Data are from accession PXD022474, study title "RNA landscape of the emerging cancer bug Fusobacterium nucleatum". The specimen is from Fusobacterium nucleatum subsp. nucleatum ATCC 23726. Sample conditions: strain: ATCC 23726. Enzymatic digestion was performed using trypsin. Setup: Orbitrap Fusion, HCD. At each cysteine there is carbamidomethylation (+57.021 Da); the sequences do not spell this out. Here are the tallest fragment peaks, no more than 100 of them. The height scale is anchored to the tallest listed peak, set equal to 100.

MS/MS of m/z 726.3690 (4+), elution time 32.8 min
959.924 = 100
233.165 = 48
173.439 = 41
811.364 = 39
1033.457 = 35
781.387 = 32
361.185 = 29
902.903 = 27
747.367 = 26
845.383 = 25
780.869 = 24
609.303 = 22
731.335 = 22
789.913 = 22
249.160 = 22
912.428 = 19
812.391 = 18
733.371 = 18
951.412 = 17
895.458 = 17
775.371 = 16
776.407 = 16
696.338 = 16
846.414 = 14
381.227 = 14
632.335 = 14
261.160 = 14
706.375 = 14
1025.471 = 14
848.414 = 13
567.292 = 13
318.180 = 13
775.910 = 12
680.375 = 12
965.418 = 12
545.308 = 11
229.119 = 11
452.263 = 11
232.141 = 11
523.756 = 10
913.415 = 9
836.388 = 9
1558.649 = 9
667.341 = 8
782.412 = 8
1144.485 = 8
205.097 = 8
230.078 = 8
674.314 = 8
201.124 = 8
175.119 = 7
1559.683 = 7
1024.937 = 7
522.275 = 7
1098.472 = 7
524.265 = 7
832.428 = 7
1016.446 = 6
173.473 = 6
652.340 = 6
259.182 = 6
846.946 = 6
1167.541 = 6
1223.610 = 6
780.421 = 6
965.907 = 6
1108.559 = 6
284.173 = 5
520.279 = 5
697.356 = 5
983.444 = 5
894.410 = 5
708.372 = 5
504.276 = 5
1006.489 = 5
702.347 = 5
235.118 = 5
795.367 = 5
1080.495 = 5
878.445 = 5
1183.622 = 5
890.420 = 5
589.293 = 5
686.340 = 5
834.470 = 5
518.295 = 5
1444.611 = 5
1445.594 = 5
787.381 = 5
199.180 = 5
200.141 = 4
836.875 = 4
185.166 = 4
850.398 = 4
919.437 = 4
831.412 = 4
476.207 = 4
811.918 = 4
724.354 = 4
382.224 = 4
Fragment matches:
175.119	y1+ +R
522.275	y4+ +SM[Oxidation]L
609.303	y5+ +S
696.338	y6+ +S
811.364	y7+ +N[Deamidated]
983.444	y9+ +AT
1098.472	y10+ +D
520.279	b4+
667.341	b5+ +F
780.421	b6+ +I
895.458	b7+ +D
1108.559	b9+ +NV
1223.610	b10+ +D
733.371	b12++ +KN
789.913	b13++ +I
545.308	y5-CH4SO+
632.335	y6-CH4SO+
747.367	y7-CH4SO+
848.414	y8-CH4SO+
894.410	y8-H2O+
965.418	y9-H2O+
878.445	b7-NH3+
724.354	b12-H2O++
781.387	b13-NH3++
249.160	a2+
Leading candidate: YIKDFIDNVDKNIIIDATN[Deamidated]SSSM[Oxidation]LR
How sure: 0.99
Precursor mass error: +1.3 ppm | Share of listed intensity explained: 28% | Bonds covered: 15 of 24 | Organism: Fusobacterium nucleatum | Precursor neutral mass: 2901.447 Da | Order taken from the database: Y1-D4, N8-V9, K11-N12, A17-T18, S22-L24